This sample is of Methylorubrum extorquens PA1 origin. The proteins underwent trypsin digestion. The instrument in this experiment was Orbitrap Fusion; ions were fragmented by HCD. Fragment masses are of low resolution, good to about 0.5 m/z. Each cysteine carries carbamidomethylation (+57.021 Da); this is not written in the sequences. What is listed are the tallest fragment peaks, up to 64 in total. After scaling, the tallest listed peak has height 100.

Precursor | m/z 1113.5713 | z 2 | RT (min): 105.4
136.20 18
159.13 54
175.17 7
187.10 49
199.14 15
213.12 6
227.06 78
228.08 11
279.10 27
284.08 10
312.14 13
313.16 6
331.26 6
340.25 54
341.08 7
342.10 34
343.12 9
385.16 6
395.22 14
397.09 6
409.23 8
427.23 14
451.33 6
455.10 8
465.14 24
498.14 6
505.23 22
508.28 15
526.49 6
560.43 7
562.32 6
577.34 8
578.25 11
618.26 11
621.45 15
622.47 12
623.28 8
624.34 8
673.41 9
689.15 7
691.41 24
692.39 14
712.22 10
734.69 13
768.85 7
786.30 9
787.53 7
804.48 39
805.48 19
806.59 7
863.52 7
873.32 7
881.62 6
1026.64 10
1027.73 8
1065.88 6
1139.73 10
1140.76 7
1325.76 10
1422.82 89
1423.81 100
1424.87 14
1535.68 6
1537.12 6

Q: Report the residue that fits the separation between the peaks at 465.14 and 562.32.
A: The observed gap, 97.18, agrees with the residue mass of proline (P), 97.05.

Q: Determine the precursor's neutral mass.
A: 2225.128 Da, from (m/z − 1.00728) × 2.

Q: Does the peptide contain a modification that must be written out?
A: Modifications to report: none.

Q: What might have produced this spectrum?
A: SVYDPEIPADIYELGLIYR
Chance of being right: 99%

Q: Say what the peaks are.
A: y1 at 175.17, y3 at 451.33, y5 at 621.45, y6 at 734.69, y7 at 863.52, y8 at 1026.64, y9 at 1139.73, y11 at 1325.76, y12 at 1422.82, y12^2 at 712.22, y15^2 at 881.62, b2 at 187.10, b4 at 465.14, b5 at 562.32, b6 at 691.41, b7 at 804.48, b6-H2O at 673.41, b7-H2O at 786.30, a2 at 159.13, imm(Y) at 136.20, b6 isotope at 692.39, b7 isotope at 805.48, y8 isotope at 1027.73, y9 isotope at 1140.76

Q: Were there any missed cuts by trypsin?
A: Zero.

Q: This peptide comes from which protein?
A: MIP18 family-like domain-containing protein (TK0001_1499, A0A2N9AL77), residues 40 to 58 (not unique: other genes encoding it, 1).